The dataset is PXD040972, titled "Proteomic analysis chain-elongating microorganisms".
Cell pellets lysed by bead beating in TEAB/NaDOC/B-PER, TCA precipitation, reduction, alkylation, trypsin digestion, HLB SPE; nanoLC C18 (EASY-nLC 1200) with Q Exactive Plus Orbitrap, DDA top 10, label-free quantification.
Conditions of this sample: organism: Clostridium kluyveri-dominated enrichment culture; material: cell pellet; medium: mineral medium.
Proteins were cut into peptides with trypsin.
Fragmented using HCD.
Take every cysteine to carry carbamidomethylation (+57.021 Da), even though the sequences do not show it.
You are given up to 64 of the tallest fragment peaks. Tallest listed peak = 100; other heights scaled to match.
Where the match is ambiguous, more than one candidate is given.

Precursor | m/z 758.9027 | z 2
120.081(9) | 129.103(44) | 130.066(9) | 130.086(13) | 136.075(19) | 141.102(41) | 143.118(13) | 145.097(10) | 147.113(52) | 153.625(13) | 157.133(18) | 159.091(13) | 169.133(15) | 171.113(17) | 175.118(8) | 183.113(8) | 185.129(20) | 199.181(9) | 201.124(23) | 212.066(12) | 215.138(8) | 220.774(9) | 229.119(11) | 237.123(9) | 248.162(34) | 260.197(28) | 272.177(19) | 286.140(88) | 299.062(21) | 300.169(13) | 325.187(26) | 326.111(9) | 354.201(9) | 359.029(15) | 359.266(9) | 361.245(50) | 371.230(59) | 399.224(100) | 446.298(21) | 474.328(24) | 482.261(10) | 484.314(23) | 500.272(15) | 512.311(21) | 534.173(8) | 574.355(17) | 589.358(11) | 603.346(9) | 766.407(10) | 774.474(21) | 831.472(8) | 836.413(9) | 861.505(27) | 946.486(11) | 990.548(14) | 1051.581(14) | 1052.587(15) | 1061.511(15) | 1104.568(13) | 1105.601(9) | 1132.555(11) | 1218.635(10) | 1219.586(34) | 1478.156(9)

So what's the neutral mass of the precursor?
1515.791 Da. Working: subtract the proton mass 1.00728 from the m/z, then multiply by 2.

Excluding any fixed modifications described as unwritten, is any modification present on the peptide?
No, none to report.

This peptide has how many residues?
Residues: 14.

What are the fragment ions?
m/z 147.11: y1+
m/z 260.20: y2+
m/z 359.27: y3+
m/z 446.30: y4+
m/z 574.36: y5+
m/z 774.47: y7+
m/z 861.51: y8+
m/z 990.55: y9+
m/z 1218.64: y11+
m/z 185.13: b2+
m/z 129.10: y1-H2O+
m/z 130.09: y1-NH3+
m/z 157.13: a2+

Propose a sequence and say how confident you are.
LANNNESSIQSVIK
Confidence in the match: 99%
Alternatives: nothing close

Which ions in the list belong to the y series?
y1, y2, y3, y4, y5, y7, y8, y9 and y11.

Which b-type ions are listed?
b2.

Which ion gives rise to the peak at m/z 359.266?
m/z: 359.266 | Ion: y3+ | Description: the last 3 residues (VIK), charge 1+